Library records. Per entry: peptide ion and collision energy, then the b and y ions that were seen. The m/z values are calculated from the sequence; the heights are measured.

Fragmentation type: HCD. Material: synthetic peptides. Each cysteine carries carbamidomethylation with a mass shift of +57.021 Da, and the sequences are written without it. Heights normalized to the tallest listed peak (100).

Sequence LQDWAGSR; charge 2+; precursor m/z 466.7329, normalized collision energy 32
175.119,13 y1
242.150,16 b2
262.151,3 y2
319.172,21 y3
357.177,8 b3
390.210,24 y4
410.191,3 y7^2
576.289,52 y5
691.316,100 y6
819.374,21 y7

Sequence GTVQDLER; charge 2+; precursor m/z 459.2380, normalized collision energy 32
159.076,15 b2
175.119,20 y1
258.145,1 b3
304.162,9 y2
330.669,3 y5^2
380.203,3 y6^2
417.246,34 y3
532.273,67 y4
660.331,100 y5
759.400,36 y6

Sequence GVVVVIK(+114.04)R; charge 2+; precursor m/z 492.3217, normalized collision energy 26
157.097,16 b2
175.119,10 y1
256.166,52 b3
315.208,5 y4^2
355.234,26 b4
364.742,7 y5^2
414.277,18 y6^2
417.257,15 y2
454.302,7 b5
530.341,54 y3
629.409,100 y4
728.478,82 y5
809.524,2 b7
827.546,27 y6

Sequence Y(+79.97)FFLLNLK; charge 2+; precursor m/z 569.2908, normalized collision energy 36
147.113,32 y1
260.197,43 y2
374.240,90 y3
391.105,68 b2
487.324,93 y4
538.174,12 b3
600.408,78 y5
747.476,100 y6
894.545,10 y7

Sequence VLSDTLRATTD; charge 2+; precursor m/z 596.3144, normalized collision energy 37
134.045,4 y1
213.160,33 b2
235.092,11 y2
300.192,3 b3
563.278,7 y5
676.362,9 y6
777.410,34 y7
785.452,2 b7
892.437,16 y8
957.536,2 b9
979.469,100 y9
1092.553,13 y10